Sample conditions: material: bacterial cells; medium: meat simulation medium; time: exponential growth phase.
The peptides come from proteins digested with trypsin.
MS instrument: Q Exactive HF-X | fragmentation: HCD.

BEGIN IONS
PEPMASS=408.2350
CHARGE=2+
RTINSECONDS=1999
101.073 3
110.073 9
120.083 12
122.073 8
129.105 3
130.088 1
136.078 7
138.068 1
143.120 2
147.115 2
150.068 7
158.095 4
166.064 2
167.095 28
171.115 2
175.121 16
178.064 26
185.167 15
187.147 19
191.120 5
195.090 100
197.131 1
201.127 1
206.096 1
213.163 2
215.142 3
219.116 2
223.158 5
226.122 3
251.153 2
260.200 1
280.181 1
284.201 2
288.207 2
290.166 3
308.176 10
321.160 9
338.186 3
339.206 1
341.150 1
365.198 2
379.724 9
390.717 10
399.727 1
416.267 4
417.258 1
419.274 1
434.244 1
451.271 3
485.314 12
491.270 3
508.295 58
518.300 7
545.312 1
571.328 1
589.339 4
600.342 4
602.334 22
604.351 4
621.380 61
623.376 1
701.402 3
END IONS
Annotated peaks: 175.121 = y1 +R, 508.295 = y4 +IYG, 251.153 = b2 +HI, 308.176 = b3 +G, 158.095 = y1-NH3, 491.270 = y4-NH3, 290.166 = b3-H2O, 223.158 = a2, 280.181 = a3, 110.073 = imm. H, 136.078 = imm. Y
Best candidate: HIGIYGR - 55%
Neutral mass: 814.455 Da